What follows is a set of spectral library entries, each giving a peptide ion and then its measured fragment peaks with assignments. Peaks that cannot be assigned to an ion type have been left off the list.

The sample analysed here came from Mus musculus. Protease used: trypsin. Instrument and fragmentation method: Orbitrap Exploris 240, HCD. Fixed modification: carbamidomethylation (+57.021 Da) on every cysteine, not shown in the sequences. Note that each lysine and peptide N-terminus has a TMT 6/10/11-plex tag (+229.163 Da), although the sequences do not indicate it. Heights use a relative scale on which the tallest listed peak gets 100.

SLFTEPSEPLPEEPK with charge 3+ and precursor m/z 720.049
120.079 3 <F immonium>, 157.095 3 <internal-PS-CO>
167.079 11 <internal-PS-H2O>, 183.146 17 <internal-PL-CO>
185.089 5 <internal-PS>, 199.105 21 <internal-EP-CO>
209.089 4 <internal-EP-H2O>, 211.141 5 <internal-PL>
227.099 29 <internal-EP>, 230.166 21 <cleaved tag>
237.164 4 <y2^2+>, 296.119 11 <internal-EPS-H2O>
314.130 7 <internal-EPS>, 317.197 8 <b1>
328.145 3 <internal-TEP>, 356.140 16 <internal-PEE>
376.270 18 <y1>, 402.286 4 <a2>
411.181 3 <internal-PSEP>, 414.731 12 <y5^2+>
430.280 15 <b2>, 473.321 100 <y2>
549.351 5 <a3>, 577.346 27 <b3>
584.351 13 <y3-H2O>, 602.362 23 <y3>
650.398 4 <a4>, 660.381 11 <b4-H2O>
678.391 25 <b4>, 713.390 5 <y4-H2O>
731.401 17 <y4>, 779.437 18 <a5>
789.421 12 <b5-H2O>, 807.431 75 <b5>
828.452 55 <y5>, 904.483 4 <b6>
963.519 4 <a7>, 973.504 9 <b7-H2O>
991.512 10 <b7>, 1038.586 4 <y7>
1092.559 9 <a8>, 1102.543 7 <b8-H2O>
1120.553 22 <b8>
Match confidence: 0.99

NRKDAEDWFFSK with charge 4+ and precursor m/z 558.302
120.079 98 <F immonium>, 159.089 18 <W immonium>
230.166 19 <cleaved tag>, 324.867 14 <b4^3+>
376.269 30 <y1>, 391.559 10 <b6^3+>
429.900 100 <b7^3+>, 445.289 3 <y2-H2O>
463.300 66 <y2>, 478.282 4 <b4-NH3^2+>
486.794 11 <b4^2+>, 491.925 4 <b8^3+>
513.801 3 <b5-NH3^2+>, 578.321 4 <b6-NH3^2+>
586.831 5 <b6^2+>, 610.366 48 <y3>
635.340 3 <b7-H2O^2+>, 635.833 19 <b7-NH3^2+>
644.346 90 <b7^2+>, 737.382 16 <b8^2+>
757.431 8 <y4>, 810.917 4 <b9^2+>
943.502 4 <y5>, 1287.684 3 <b7>
Match confidence: 0.99